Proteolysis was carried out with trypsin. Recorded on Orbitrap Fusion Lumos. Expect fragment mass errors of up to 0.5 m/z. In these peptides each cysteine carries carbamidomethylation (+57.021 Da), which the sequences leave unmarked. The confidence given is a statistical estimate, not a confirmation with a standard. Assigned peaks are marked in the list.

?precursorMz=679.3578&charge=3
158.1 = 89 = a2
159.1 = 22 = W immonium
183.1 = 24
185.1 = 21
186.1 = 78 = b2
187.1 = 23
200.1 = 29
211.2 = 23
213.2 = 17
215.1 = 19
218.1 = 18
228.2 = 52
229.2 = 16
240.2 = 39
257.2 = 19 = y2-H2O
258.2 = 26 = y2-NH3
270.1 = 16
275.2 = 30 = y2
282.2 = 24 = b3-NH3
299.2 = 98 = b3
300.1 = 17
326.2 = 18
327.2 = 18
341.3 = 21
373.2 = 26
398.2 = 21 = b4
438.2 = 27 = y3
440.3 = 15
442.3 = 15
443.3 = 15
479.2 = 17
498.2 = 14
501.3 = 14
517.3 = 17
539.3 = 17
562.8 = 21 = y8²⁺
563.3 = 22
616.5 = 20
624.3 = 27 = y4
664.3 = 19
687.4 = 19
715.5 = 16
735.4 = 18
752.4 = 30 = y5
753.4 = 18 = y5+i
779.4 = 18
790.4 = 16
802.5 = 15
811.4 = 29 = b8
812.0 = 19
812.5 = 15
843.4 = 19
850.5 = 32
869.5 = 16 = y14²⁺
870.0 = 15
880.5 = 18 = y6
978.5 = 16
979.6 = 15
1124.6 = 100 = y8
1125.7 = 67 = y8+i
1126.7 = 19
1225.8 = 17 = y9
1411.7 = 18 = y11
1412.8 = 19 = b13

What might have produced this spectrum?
{"NAIVQVDATPFKQWYQK": "99%"}

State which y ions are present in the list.
y2, y3, y4, y5, y6, y8, y9, y11 and y14.